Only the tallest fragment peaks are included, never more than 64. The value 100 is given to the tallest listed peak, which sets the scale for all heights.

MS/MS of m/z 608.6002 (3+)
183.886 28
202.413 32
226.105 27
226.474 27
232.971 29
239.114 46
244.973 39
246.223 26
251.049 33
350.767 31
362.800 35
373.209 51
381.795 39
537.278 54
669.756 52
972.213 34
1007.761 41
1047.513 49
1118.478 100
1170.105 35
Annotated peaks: 373.209 = y_3 +PEK; 239.114 = b_2 +TH; 669.756 = b_12^2+
Best match: THDM(ox)IGHDDANDIPEK
Conf.: 60%

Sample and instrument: The sample originates from Saccharomyces cerevisiae. Sample details: material: affinity pull-down eluate. The digestion used trypsin. The peptides were measured on Orbitrap Fusion Lumos. Multiply charged fragments may be listed at their singly charged m/z, since the data were charge-deconvoluted.